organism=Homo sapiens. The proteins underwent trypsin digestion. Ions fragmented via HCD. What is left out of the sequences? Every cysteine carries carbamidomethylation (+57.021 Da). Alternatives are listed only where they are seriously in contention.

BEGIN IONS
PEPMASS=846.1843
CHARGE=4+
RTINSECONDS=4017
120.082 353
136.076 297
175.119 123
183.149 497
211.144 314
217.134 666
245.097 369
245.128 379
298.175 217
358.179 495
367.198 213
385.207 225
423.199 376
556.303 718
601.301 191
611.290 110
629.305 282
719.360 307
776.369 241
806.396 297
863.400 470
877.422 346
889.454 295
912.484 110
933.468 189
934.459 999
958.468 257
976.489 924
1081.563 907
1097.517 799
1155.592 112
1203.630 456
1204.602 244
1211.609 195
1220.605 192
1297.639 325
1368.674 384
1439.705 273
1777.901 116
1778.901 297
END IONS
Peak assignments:
120.082: imm(F)
136.076: imm(Y)
175.119: y1
183.149: internal LP-28
211.144: internal LP
217.134: internal PF-28
245.097: b2
245.128: internal PF
298.175: internal LPS
358.179: b3
385.207: internal LPSS
556.303: y4
601.301: a6
611.290: b6-18
629.305: b6
719.360: y5
776.369: b7
806.396: y6
863.400: b8
877.422: y7
889.454: y16(2+)
912.484: b9-64
934.459: y8
958.468: b9-18
976.489: b9
1081.563: y20(2+)
1097.517: y9
1203.630: y22(2+)
1220.605: b11
1297.639: y11
1368.674: y12
1439.705: y13
1777.901: y16
Peptide candidates:
  PM[+15.9949]LPSSFSLPFPISSPLQAASIYGASYPFHR (99%)
Monoisotopic mass: 3380.6904 Da
Explained intensity: 89%
Backbone bonds with an ion: 18 of 30
Protein: Homeobox protein MSX-2 (MSX2, P35548)
Stretches of unproven order: P1-M2, P4-S6, P10-F11, P12-S15, P16-Q18, S21-I22, P28-H30